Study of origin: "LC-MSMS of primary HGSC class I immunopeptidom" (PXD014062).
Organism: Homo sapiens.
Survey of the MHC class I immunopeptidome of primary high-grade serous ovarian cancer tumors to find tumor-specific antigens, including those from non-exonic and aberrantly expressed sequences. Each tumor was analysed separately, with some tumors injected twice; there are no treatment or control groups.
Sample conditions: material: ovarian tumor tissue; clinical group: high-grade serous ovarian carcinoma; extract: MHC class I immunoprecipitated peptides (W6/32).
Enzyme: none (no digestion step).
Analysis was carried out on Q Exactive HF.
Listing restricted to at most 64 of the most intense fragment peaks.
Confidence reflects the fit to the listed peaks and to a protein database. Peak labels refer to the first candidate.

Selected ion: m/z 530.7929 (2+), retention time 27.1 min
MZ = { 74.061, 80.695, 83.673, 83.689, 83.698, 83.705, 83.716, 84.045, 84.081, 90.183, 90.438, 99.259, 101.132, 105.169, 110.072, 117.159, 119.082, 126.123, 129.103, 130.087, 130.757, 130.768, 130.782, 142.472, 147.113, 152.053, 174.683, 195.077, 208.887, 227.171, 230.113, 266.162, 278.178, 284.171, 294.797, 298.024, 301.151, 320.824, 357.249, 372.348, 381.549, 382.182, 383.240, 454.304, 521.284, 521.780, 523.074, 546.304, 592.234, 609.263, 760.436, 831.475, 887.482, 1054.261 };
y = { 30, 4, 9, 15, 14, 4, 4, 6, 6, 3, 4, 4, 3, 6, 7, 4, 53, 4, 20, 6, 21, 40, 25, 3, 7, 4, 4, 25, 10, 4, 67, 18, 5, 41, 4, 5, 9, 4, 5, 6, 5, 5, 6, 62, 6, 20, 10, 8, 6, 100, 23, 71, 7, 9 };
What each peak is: y1 +K 147.113, y2 +H 284.171, y3 +V 383.240, y4 +Y 546.304, y6 +TI 760.436, y7 +A 831.475, b2 +TQ 230.113, b3 +A 301.151, y1-H2O 129.103, y1-NH3 130.087, y2-H2O 266.162, a1 74.061, immonium Q-NH3 84.045, immonium K-NH3 84.081, immonium H 110.072
Proposed sequence: TQATIYVHK
Estimated probability: 99%
Monoisotopic mass: 1059.5713 Da
Precursor mass error: -0.0 ppm
Explained intensity: 38%
Neutral mass: 1059.571 Da
Residues the ladder does not order: T1-Q2, T4-I5